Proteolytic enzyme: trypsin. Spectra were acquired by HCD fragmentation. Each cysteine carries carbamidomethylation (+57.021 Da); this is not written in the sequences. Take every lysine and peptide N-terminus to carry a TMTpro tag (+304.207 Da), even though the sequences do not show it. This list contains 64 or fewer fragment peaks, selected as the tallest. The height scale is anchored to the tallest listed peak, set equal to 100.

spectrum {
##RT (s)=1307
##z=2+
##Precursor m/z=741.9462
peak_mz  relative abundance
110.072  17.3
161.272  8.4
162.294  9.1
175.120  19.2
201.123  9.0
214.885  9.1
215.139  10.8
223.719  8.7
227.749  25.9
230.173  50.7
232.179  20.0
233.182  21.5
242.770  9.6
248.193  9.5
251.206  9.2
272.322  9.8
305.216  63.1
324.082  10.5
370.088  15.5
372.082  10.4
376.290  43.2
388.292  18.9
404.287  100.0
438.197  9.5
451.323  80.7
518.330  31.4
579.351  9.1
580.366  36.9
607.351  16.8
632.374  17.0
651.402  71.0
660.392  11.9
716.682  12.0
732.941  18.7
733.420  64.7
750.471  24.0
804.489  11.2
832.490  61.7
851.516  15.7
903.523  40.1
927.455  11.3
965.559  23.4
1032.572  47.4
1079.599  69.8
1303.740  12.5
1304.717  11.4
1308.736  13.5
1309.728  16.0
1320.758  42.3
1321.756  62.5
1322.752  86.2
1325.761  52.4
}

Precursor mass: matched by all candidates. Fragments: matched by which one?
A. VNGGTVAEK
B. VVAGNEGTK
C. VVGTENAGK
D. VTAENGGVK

A, namely VNGGTVAEK.

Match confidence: very strong, 99%
Peaks accounted for: 404.287 is b1, 451.323 is y1, 651.402 is y3, 1079.599 is y8, 733.420 is b5, 305.216 is intact tag, 832.490 is b6, 1032.572 is b8, 376.290 is a1, 903.523 is b7, 580.366 is y2, 518.330 is b2, 750.471 is y4, 965.559 is y7, 732.941 is prec-H2O++, 632.374 is b4, 851.516 is y5, 804.489 is a6, 201.123 is internal TV